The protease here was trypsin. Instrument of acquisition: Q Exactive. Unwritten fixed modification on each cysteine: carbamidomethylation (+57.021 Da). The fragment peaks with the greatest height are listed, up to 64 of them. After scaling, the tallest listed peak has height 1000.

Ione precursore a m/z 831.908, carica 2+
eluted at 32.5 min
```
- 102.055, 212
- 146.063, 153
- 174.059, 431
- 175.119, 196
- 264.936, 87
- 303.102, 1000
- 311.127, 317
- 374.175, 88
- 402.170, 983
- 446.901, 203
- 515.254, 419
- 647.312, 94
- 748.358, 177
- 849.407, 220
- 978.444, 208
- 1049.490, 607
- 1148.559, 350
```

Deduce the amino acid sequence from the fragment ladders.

The neutral mass calculated from the precursor m/z 831.908 and charge 2+ is 1661.801 Da.

y series, read from the C-terminus, beginning at water plus a proton (19.018):
y1 175.119: +156.101 = R
y? 647.312: +472.193 = a gap (residues unknown)
y? 748.358: +101.046 = T
y? 849.407: +101.049 = T
y? 978.444: +129.037 = E
y? 1049.490: +71.046 = A
y? 1148.559: +99.069 = V
From the last y ion to the intact peptide (MH+): 514.25 = a gap (residues unknown)

b fragments, read from the N-terminus, starting with one proton (1.007):
b1 174.059: +173.052 = M with the terminal +42.01
b2 303.102: +129.043 = E
b3 402.170: +99.068 = V
b4 515.254: +113.084 = L/I

These steps get as far as (ac)-MEVLVAETT[472.193 Da]R, leaving the gaps open. Leu and Ile weigh the same, so both are written L.

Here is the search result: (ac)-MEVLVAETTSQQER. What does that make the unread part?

- SQQE: calculated 472.192, observed 472.193
The whole peptide comes to 1661.793 Da, against 1661.801 measured.

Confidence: 99%
Identified fragments: 102.055 E immonium, 146.063 a1, 174.059 b1, 175.119 y1, 303.102 b2, 374.175 a3, 402.170 b3, 515.254 b4, 647.312 y5, 748.358 y6, 849.407 y7, 978.444 y8, 1049.490 y9, 1148.559 y10